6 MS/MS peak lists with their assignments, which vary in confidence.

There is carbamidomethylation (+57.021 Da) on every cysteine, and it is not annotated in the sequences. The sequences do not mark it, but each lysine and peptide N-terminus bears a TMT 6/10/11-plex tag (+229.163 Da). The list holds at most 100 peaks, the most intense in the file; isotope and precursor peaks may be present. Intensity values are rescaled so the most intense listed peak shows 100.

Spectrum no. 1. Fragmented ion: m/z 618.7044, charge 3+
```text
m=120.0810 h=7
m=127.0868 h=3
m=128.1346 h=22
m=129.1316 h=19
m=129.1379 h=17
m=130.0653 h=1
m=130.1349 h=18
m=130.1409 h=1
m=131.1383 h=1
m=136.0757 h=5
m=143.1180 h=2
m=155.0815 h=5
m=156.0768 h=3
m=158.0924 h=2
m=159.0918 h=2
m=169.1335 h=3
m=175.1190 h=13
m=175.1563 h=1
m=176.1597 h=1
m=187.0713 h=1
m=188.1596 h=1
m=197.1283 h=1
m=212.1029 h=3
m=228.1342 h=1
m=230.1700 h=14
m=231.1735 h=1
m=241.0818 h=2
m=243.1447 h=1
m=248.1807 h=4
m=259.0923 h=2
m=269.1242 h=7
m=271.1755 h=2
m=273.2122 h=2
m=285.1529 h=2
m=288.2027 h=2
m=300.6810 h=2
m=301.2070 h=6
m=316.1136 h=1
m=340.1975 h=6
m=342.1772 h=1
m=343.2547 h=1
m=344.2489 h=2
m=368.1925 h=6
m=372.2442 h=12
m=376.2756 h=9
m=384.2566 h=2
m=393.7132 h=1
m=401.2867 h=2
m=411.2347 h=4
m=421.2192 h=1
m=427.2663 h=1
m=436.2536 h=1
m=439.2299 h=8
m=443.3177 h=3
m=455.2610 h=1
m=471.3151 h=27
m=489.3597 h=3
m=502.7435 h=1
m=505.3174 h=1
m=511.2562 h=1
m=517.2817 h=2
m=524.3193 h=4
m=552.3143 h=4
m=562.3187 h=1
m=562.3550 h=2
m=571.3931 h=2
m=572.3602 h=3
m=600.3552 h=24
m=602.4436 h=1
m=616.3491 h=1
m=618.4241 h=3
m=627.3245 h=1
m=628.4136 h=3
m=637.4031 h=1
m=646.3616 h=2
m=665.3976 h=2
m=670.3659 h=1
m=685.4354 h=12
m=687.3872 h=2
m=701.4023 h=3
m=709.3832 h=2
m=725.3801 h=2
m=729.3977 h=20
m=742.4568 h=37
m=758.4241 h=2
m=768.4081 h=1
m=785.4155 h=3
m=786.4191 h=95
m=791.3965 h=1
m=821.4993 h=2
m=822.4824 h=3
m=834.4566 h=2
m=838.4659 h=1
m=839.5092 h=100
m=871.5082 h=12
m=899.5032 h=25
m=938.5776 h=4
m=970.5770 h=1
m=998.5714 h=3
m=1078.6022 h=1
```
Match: QLEEEYKVK as its M+1 isotope (prob. 90%)
Matched peaks: 128.13 -> tag reporter | 129.13 -> tag reporter | 129.14 -> tag reporter | 130.13 -> tag reporter | 130.14 -> tag reporter | 131.14 -> tag reporter | 136.08 -> imm(Y) | 230.17 -> cleaved tag | 231.17 -> cleaved tag M+1 | 376.28 -> y1 | 443.32 -> a2 | 471.32 -> b2 | 572.36 -> a3 | 600.36 -> b3 | 701.40 -> a4 | 729.40 -> b4

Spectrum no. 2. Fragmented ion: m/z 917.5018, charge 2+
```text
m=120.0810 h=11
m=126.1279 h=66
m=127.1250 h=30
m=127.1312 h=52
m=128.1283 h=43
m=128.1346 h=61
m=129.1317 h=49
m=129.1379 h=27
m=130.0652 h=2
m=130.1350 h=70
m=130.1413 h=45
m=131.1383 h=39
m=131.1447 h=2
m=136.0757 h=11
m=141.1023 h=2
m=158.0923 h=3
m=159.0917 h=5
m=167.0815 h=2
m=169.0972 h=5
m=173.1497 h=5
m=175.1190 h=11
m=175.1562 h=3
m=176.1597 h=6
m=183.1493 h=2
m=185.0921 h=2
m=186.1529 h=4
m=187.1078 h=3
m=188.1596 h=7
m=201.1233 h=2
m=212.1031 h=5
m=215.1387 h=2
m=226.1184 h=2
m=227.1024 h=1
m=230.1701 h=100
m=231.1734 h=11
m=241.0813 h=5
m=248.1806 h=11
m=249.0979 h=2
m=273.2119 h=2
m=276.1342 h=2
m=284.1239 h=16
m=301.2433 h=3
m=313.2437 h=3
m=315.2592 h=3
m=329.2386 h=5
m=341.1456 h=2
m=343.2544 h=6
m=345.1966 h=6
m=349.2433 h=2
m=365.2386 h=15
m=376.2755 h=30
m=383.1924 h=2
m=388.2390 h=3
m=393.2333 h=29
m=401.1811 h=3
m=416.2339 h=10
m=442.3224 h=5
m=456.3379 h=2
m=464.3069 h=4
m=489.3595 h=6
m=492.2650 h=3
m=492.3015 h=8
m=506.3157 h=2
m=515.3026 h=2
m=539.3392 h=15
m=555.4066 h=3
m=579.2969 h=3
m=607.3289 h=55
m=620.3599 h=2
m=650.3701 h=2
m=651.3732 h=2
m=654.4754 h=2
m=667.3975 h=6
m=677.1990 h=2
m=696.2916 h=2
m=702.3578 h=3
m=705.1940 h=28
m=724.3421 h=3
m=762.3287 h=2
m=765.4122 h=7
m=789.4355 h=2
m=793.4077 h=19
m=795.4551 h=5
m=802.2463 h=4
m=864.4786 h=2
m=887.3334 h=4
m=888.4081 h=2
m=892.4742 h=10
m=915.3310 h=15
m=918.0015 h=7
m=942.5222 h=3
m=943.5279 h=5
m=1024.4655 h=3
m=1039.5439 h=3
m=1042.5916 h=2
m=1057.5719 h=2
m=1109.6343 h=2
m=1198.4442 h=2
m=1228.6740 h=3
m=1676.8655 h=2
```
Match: YVDWVFQQYK (prob. 75%)
Matched peaks: 120.08 -> imm(F) | 126.13 -> tag reporter | 127.13 -> tag reporter | 127.13 -> tag reporter | 128.13 -> tag reporter | 128.13 -> tag reporter | 129.13 -> tag reporter | 129.14 -> tag reporter | 130.14 -> tag reporter | 130.14 -> tag reporter | 131.14 -> tag reporter | 131.14 -> tag reporter | 136.08 -> imm(Y) | 159.09 -> imm(W) | 230.17 -> cleaved tag | 231.17 -> cleaved tag M+1 | 365.24 -> a1 | 376.28 -> y1 | 393.23 -> b1 | 401.18 -> int. VDW | 464.31 -> a2 | 492.30 -> b2 | 539.34 -> y2 | 607.33 -> b3 | 650.37 -> y3-NH3 | 667.40 -> y3 | 765.41 -> a4 | 793.41 -> b4 | 795.46 -> y4 | 864.48 -> a5 | 892.47 -> b5 | 942.52 -> y5 | 1039.54 -> b6

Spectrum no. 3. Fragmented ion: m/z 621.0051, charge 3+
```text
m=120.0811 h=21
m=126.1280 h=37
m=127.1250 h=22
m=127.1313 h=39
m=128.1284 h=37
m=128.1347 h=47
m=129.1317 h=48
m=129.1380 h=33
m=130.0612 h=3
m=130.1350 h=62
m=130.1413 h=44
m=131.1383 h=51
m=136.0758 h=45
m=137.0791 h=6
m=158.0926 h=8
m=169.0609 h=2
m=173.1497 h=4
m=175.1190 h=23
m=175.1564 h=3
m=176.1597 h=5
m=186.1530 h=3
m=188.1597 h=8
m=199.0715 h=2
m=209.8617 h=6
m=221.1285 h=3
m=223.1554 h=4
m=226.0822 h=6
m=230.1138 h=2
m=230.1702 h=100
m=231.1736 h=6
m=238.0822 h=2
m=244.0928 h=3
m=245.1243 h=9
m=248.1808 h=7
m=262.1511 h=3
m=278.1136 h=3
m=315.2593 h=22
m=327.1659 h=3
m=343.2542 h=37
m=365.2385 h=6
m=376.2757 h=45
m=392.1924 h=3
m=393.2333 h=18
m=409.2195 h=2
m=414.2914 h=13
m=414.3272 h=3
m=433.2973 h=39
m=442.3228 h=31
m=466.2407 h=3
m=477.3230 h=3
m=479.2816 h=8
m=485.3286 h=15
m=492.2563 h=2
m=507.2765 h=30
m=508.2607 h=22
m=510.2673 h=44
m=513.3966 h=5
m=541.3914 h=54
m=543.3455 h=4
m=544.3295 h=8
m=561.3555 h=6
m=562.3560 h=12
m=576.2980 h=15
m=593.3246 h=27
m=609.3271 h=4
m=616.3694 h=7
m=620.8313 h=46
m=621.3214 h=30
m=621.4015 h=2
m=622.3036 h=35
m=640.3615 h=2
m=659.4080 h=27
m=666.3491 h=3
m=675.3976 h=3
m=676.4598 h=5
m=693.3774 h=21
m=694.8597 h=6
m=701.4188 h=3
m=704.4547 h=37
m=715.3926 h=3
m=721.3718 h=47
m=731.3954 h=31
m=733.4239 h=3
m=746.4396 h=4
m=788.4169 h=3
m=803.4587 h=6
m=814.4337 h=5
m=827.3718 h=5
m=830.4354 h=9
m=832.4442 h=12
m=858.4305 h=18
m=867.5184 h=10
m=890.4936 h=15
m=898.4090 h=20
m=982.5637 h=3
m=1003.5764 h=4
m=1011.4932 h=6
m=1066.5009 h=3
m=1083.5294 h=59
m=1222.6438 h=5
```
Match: YNN[Deamidated]VHISGSPWK (prob. 50%); alternatively YN[Deamidated]NVHISGSPWK (prob. 45%)
Same sequence; the site is what is uncertain.
Matched peaks, assuming the first: 126.13 -> tag reporter | 127.13 -> tag reporter | 127.13 -> tag reporter | 128.13 -> tag reporter | 128.13 -> tag reporter | 129.13 -> tag reporter | 129.14 -> tag reporter | 130.14 -> tag reporter | 130.14 -> tag reporter | 131.14 -> tag reporter | 136.08 -> imm(Y) | 137.08 -> imm(Y) M+1 | 230.17 -> cleaved tag | 231.17 -> cleaved tag M+1 | 365.24 -> a1 | 376.28 -> y1 | 393.23 -> b1 | 479.28 -> a2 | 507.28 -> b2 | 562.36 -> y2 | 659.41 -> y3 | 693.38 -> a4 | 721.37 -> b4 | 746.44 -> y4 | 803.46 -> y5 | 830.44 -> a5 | 858.43 -> b5 | 890.49 -> y6 | 1003.58 -> y7

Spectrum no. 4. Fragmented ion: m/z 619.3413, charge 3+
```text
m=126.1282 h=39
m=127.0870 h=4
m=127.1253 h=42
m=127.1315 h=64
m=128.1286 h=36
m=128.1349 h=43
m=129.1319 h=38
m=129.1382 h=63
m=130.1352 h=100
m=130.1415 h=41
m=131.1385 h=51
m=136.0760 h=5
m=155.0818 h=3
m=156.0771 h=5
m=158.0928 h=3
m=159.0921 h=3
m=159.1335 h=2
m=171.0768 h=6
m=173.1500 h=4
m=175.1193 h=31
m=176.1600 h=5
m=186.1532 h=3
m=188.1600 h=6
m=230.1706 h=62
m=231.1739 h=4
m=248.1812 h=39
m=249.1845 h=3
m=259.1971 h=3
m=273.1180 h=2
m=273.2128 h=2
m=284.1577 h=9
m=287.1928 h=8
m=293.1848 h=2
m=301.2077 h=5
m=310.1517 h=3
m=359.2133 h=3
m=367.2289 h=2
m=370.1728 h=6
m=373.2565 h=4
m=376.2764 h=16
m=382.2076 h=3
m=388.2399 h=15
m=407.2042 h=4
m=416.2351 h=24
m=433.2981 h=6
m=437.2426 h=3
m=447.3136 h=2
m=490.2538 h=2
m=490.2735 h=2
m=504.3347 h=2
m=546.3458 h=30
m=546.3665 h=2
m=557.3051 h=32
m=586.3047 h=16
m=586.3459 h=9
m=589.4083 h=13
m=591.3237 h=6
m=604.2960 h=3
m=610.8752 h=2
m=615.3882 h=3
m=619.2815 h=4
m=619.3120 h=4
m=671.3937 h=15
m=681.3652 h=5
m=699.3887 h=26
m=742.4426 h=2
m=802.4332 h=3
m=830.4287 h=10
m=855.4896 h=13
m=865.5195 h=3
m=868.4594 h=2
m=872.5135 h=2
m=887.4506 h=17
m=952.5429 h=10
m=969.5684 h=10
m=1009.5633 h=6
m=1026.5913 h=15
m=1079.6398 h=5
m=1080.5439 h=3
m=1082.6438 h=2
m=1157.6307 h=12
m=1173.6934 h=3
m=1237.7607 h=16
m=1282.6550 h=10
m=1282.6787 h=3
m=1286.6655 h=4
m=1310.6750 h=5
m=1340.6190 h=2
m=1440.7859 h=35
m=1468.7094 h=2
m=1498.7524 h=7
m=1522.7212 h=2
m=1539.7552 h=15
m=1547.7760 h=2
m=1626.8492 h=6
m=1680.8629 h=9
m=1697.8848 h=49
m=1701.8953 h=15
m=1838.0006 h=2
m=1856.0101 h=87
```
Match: GEP[Oxidation]GLMGPP[Oxidation]GRP[Oxidation]GK (prob. 75%)
Matched peaks: 126.13 -> tag reporter | 127.13 -> tag reporter | 127.13 -> tag reporter | 128.13 -> tag reporter | 128.13 -> tag reporter | 129.13 -> tag reporter | 129.14 -> tag reporter | 130.14 -> tag reporter | 130.14 -> tag reporter | 131.14 -> tag reporter | 230.17 -> cleaved tag | 231.17 -> cleaved tag M+1 | 259.20 -> a1 | 287.19 -> b1 | 376.28 -> y1 | 388.24 -> a2 | 416.24 -> b2 | 433.30 -> y2 | 546.35 -> y3 | 586.30 -> b4 | 671.39 -> a5 | 699.39 -> b5 | 742.44 -> y5-NH3 | 802.43 -> a6 | 830.43 -> b6 | 855.49 -> y6-NH3 | 872.51 -> y6 | 887.45 -> b7 | 952.54 -> y7-NH3 | 969.57 -> y7 | 1009.56 -> y8-NH3 | 1026.59 -> y8 | 1157.63 -> y9 | 1282.68 -> a11 | 1310.68 -> b11 | 1440.79 -> y12 | 1856.01 -> precursor

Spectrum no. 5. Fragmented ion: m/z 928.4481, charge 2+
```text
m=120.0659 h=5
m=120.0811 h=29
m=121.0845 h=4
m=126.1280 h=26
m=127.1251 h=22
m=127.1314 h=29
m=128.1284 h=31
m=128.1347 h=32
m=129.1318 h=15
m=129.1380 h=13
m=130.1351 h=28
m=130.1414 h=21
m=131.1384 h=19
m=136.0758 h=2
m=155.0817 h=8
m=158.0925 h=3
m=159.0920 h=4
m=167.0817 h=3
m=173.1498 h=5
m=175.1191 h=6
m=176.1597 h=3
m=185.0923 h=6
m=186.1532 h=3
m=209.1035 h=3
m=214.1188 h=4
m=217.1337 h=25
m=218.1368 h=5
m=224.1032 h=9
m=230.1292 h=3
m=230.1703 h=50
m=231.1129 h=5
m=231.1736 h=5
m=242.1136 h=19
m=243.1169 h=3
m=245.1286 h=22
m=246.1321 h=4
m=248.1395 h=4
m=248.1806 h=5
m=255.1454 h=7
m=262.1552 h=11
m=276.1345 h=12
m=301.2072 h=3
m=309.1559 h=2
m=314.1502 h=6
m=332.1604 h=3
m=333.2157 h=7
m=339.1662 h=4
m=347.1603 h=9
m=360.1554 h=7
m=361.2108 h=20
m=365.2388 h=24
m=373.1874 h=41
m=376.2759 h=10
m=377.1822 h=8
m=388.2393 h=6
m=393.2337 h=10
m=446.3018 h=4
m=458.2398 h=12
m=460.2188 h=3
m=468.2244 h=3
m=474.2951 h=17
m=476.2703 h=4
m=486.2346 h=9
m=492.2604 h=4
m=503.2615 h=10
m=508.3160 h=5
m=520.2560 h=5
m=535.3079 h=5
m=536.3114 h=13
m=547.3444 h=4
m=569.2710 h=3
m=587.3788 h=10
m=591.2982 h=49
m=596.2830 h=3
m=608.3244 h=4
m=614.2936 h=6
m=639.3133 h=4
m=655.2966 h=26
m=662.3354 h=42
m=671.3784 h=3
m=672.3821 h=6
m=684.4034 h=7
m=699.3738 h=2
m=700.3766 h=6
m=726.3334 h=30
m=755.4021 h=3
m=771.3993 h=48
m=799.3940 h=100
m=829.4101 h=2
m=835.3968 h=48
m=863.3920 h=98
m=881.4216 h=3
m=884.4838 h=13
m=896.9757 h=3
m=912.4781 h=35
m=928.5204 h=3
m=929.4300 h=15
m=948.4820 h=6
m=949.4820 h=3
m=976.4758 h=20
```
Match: YM[Oxidation]DAHIPGSPFQFT (prob. 95%)
Matched peaks: 120.07 -> y1 | 120.08 -> imm(F) | 121.08 -> imm(F) M+1 | 126.13 -> tag reporter | 127.13 -> tag reporter | 127.13 -> tag reporter | 128.13 -> tag reporter | 128.13 -> tag reporter | 129.13 -> tag reporter | 129.14 -> tag reporter | 130.14 -> tag reporter | 130.14 -> tag reporter | 131.14 -> tag reporter | 136.08 -> imm(Y) | 224.10 -> int. PGS-H2O | 230.17 -> cleaved tag | 231.17 -> cleaved tag M+1 | 242.11 -> int. PGS | 243.12 -> int. PGS M+1 | 314.15 -> int. SPF-H2O | 332.16 -> int. SPF | 339.17 -> int. PGSP | 365.24 -> a1 | 373.19 -> int. PFQ | 377.18 -> y3-H2O | 393.23 -> b1 | 460.22 -> int. SPFQ | 476.27 -> b2-CH4SO | 486.23 -> int. PGSPF | 520.26 -> int. PFQF | 591.30 -> b3-CH4SO | 614.29 -> int. PGSPFQ | 639.31 -> y5 | 655.30 -> b3 | 662.34 -> b4-CH4SO | 726.33 -> b4 | 799.39 -> b5-CH4SO | 835.40 -> a5 | 863.39 -> b5 | 912.48 -> b6-CH4SO | 948.48 -> a6 | 949.48 -> a6 M+1 | 976.48 -> b6

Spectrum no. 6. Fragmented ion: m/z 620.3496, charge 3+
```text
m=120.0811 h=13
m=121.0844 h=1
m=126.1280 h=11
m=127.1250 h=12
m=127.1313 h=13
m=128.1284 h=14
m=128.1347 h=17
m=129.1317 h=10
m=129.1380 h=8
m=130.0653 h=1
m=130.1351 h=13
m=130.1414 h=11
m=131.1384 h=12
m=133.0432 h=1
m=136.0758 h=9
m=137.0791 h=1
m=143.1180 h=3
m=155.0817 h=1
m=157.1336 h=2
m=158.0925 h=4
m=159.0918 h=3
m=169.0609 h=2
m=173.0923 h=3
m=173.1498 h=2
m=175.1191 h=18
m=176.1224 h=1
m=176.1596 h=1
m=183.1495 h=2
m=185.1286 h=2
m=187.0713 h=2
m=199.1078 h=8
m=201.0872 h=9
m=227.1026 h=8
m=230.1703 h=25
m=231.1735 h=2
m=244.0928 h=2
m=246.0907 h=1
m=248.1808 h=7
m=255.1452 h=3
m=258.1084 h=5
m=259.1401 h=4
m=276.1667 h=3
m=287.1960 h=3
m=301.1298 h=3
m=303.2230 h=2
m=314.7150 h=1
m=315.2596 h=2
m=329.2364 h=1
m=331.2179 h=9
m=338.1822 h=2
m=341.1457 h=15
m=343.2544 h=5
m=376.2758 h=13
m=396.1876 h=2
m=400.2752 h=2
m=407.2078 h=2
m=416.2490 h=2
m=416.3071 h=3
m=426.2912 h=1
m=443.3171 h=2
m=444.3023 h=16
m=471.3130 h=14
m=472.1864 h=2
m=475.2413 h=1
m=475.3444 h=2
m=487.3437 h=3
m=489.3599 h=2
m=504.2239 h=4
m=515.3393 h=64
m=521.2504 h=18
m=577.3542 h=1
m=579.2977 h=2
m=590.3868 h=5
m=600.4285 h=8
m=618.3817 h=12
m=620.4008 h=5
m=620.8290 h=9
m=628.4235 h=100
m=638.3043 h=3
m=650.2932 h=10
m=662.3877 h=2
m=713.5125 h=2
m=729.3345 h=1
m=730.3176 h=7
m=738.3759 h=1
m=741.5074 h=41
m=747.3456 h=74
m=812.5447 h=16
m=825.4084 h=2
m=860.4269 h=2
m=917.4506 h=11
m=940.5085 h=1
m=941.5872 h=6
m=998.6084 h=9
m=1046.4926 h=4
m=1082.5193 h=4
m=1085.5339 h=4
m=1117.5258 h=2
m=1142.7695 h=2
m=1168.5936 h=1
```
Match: TIAIIAEGIPENMTR as its M+1 isotope (prob. 99%)
Matched peaks: 126.13 -> tag reporter | 127.13 -> tag reporter | 127.13 -> tag reporter | 128.13 -> tag reporter | 128.13 -> tag reporter | 129.13 -> tag reporter | 129.14 -> tag reporter | 130.14 -> tag reporter | 130.14 -> tag reporter | 131.14 -> tag reporter | 157.13 -> int. IA-CO | 158.09 -> y1-NH3 | 169.06 -> int. EG-H2O | 173.09 -> int. AE-CO | 175.12 -> y1 | 176.12 -> y1 M+1 | 185.13 -> int. IA | 187.07 -> int. EG | 199.11 -> int. PE-CO | 201.09 -> int. AE | 227.10 -> int. PE | 230.17 -> cleaved tag | 231.17 -> cleaved tag M+1 | 244.09 -> int. EN | 246.09 -> int. NM | 258.11 -> int. AEG | 259.14 -> y2-NH3 | 276.17 -> y2 | 303.22 -> a1 | 331.22 -> b1 | 341.15 -> int. PEN | 407.21 -> y3 | 416.31 -> a2 | 426.29 -> b2-H2O | 444.30 -> b2 | 472.19 -> int. PENM | 487.34 -> a3 | 504.22 -> y4-NH3 | 515.34 -> b3 | 521.25 -> y4 | 600.43 -> a4 | 628.42 -> b4 | 650.29 -> y5 | 713.51 -> a5 | 729.33 -> y6-H2O | 730.32 -> y6-NH3 | 741.51 -> b5 | 747.35 -> y6 | 812.54 -> b6 | 860.43 -> y7 | 917.45 -> y8 | 941.59 -> b7 | 998.61 -> b8 | 1046.49 -> y9 | 1117.53 -> y10

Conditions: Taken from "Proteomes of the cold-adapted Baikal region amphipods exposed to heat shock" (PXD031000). Sample details: organism: Eulimnogammarus verrucosus; material: whole body; mixed conditions: heat shock (24.6 °C, 24 h), control 6 °C before and after exposition, pooled reference. The digestion used trypsin. Measured on Q Exactive. Processing: isotope clusters collapsed and converted to charge 1; other peaks left as measured.